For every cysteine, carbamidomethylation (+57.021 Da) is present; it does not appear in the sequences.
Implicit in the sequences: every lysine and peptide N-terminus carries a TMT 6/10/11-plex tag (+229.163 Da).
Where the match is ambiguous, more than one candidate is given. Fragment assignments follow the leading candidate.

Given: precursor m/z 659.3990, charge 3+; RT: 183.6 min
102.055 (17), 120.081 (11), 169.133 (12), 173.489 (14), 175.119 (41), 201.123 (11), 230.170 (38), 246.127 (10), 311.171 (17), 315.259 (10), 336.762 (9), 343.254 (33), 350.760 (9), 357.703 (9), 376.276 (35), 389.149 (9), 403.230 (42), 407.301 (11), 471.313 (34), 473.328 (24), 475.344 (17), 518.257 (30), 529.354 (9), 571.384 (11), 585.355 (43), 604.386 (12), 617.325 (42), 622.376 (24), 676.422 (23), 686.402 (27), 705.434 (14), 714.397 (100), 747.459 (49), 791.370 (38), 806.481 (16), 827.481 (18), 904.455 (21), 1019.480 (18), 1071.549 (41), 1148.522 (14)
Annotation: immonium E = 102.055, immonium F = 120.081, tag ion = 230.170, y_1 = 376.276, y_2 = 475.344, b_3 = 529.354, y_3 = 604.386, b_4 = 676.422, y_4 = 705.434, b_5 = 747.459, y_5 = 806.481
First choice: VVTFAPVNITTEVK
Probability: 99%
Molecular formula: C86[13C]8H156N18[15N]2O25 | Precursor mass error: -0.4 ppm | Backbone bonds with an ion: 8 of 13 | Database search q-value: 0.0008

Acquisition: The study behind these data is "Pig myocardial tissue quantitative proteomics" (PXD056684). The sample was taken from Sus scrofa domesticus. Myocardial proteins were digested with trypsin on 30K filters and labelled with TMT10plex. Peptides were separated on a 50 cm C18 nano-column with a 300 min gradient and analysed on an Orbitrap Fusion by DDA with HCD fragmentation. Recorded for this sample: strain: Large White; material: myocardial tissue. Cleavage enzyme: trypsin. Acquisition details: instrument Orbitrap Fusion, fragmentation HCD.